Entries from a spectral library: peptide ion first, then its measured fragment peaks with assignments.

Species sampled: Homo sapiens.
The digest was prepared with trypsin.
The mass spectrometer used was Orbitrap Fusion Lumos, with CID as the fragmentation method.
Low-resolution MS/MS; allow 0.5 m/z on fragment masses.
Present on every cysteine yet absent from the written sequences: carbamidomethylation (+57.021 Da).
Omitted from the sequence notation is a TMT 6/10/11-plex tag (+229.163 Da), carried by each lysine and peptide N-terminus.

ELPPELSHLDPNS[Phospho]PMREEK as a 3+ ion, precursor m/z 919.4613
[
[359.3,6]
[376.4,4] <y1>
[472.3,9] <b2>
[505.3,3] <y2>
[509.7,6]
[510.3,4]
[601.6,2]
[634.3,3] <y3>
[635.7,2]
[641.3,8]
[650.1,100] <y9-98(2+)>
[658.7,11]
[659.4,9]
[680.9,17] <b10(2+)>
[690.4,3]
[699.0,38] <y9(2+)>
[729.4,7] <b11(2+)>
[784.9,5]
[790.6,3] <y4>
[795.3,4]
[796.2,2]
[821.2,5] <b13-98(2+)>
[832.4,2] <y12-98(2+)>
[861.5,3]
[866.5,2]
[867.4,3]
[870.8,8]
[872.5,4]
[875.1,4]
[877.5,12]
[893.1,12]
[895.2,11]
[900.2,2]
[901.5,3]
[908.0,6]
[910.5,6]
[995.5,3] <b7>
[996.5,3] <b7 M+1>
[1001.7,2]
[1002.8,2]
[1018.5,4] <y6>
[1045.9,3]
[1085.7,4]
[1094.3,22] <y17-98(2+) or y16(2+)>
[1129.4,8]
[1142.0,3]
[1143.4,10] <y17(2+)>
[1151.1,9]
[1215.7,2]
[1244.2,2]
[1251.4,3]
[1252.3,4]
[1253.0,3]
[1298.7,4] <y9-98>
[1299.7,6] <y8>
[1300.8,3] <y8 M+1>
[1301.8,2]
[1342.7,3] <b10-18>
[1343.7,3] <b10-18 M+1>
[1360.7,32] <b10>
[1361.7,29] <b10 M+1>
[1362.8,3]
[1396.6,3] <y9>
[1397.6,3] <y9 M+1>
]
Assignment confidence: 0.99

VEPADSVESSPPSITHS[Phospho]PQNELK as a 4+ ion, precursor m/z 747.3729
[
[374.2,8]
[376.3,13] <y1>
[455.5,44]
[464.4,21]
[489.3,13] <y2>
[528.8,30]
[553.8,14]
[555.4,5] <b3>
[563.2,20]
[572.2,9]
[580.6,9]
[586.5,100] <y13(3+)>
[598.1,9]
[604.3,7]
[606.7,41]
[607.5,17]
[615.4,7] <y14(3+)>
[616.0,6]
[617.4,8]
[618.2,6]
[644.3,9]
[646.3,8]
[655.3,6] <b11-18(2+)>
[665.3,6]
[681.8,10]
[687.5,8]
[689.3,7] <y10-98(2+)>
[694.4,5]
[695.0,6]
[698.3,39]
[708.8,9]
[715.0,12]
[729.2,21]
[730.1,8]
[732.1,7]
[734.1,15]
[735.1,7]
[735.9,10]
[738.5,57] <y10(2+)>
[810.4,12] <b6-18>
[828.3,11] <b6>
[829.3,6] <b6 M+1>
[830.3,23] <y12(2+) or y13-98(2+)>
[833.3,17]
[833.9,18]
[870.2,7]
[871.8,7]
[877.4,6]
[878.6,67]
[879.4,92] <y13(2+)>
[890.2,7]
[922.3,16] <y14(2+)>
[927.3,12] <b7>
[928.4,7] <b7 M+1>
[966.1,20] <y15(2+)>
[1021.5,9]
[1030.0,7]
[1030.8,15] <y16(2+)>
[1041.9,7]
[1119.4,9]
[1120.4,23]
[1121.2,7]
[1230.5,19] <b10>
[1231.5,9] <b10 M+1>
]
Assignment confidence: 0.90
Alternatives: VEPADSVESSPPSIT[Phospho]HSPQNELK 0.05

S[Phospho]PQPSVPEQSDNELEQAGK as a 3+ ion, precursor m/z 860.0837
[
[376.3,7] <y1>
[433.3,28] <y2>
[434.2,5] <y2 M+1>
[504.4,14] <y3>
[505.4,3] <y3 M+1>
[614.9,3]
[622.3,17] <b3>
[623.3,4] <b3 M+1>
[632.3,13] <y4>
[633.3,3] <y4 M+1>
[672.8,2]
[724.3,3] <y11(2+)>
[761.4,12] <y5>
[762.5,7] <y5 M+1>
[782.3,3]
[786.8,2]
[788.4,3]
[789.2,4]
[795.1,10]
[800.2,7]
[801.4,5]
[802.5,3]
[804.0,4] <b13-98(2+)>
[806.1,3]
[807.2,8]
[808.5,3]
[811.3,19]
[815.8,2]
[817.6,3]
[818.6,3]
[835.8,29]
[837.6,100] <y13(2+)>
[839.3,3]
[840.7,9]
[842.5,6]
[843.9,4] <b13-18(2+)>
[846.0,3]
[848.6,8]
[851.3,4]
[874.7,8] <y6>
[887.3,22] <y14(2+) or b6-18>
[888.4,6]
[896.2,2]
[905.3,55] <b6>
[906.4,21] <b6 M+1>
[907.4,3]
[909.6,3] <b14(2+)>
[913.4,5]
[915.3,3]
[974.1,3]
[979.4,19] <y16(2+)>
[986.3,2]
[1024.9,10] <b17-98(2+)>
[1038.3,4]
[1042.3,7]
[1043.3,3]
[1065.0,9] <b17-18(2+) or b17-17(2+)>
[1073.8,67] <b17(2+)>
[1091.7,2] <y18(2+)>
[1102.1,19] <b18(2+)>
[1170.4,8]
[1171.5,3]
[1241.5,5]
[1242.5,3]
]
Assignment confidence: 0.95

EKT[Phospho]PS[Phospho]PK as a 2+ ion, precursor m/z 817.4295
[
[386.3,1]
[455.4,1]
[473.3,12] <y2>
[570.4,1]
[639.4,10] <y4-98>
[650.4,2]
[657.3,1]
[697.5,1]
[701.4,1]
[705.4,3]
[710.5,3]
[716.5,2]
[719.4,100] <y4-18>
[720.4,5]
[728.4,23]
[729.3,1]
[736.2,1]
[737.3,8] <y4>
[746.4,1]
[754.4,4]
[759.4,6]
[774.6,8]
[777.5,2]
[784.6,3]
[788.2,1]
[798.0,1]
[799.4,23] <b3-98>
[800.4,2] <b3-98 M+1>
[808.3,2]
[965.5,4]
[974.8,1]
[983.6,3]
[1063.5,8] <b5-98>
[1161.5,1]
[1407.7,1]
[1408.8,2]
[1409.8,2]
[1410.8,1]
]
Assignment confidence: 0.95